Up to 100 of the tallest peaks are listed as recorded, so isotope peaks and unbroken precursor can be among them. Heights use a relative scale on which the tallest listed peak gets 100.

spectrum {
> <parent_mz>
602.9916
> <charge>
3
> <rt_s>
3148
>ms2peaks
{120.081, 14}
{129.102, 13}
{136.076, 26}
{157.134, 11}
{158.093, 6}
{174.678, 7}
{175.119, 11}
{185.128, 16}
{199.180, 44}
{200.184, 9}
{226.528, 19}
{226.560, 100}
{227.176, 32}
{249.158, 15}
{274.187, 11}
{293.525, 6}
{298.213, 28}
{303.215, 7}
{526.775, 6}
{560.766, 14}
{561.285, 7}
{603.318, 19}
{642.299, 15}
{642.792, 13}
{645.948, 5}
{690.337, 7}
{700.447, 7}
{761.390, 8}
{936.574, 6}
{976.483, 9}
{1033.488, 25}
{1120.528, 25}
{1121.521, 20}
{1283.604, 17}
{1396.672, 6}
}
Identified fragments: [(175.119, "y1"), (303.215, "y2"), (690.337, "y5"), (1033.488, "y10"), (1120.528, "y11"), (560.766, "y11 2+"), (642.299, "y12 2+"), (1396.672, "y13"), (227.176, "b2"), (298.213, "b3"), (158.093, "y1-NH3"), (199.180, "a2"), (157.134, "LA-CO internal"), (185.128, "LA internal"), (136.076, "imm Y"), (200.184, "a2 M+1")]
Best match: ILAILYSGGSAAEEEKR
Confidence in the match: 0.99
Alternative assignments: n/a
Mods: none
Calculated monoisotopic mass: 1805.9523 Da
Precursor mass error: +0.4 ppm
Measured neutral mass: 1805.953 Da
Order not fixed by the main ion series: G8-A12

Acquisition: The sample comes from Fomitopsis pinicola. The proteins underwent trypsin digestion. These spectra were measured on Orbitrap Exploris 480.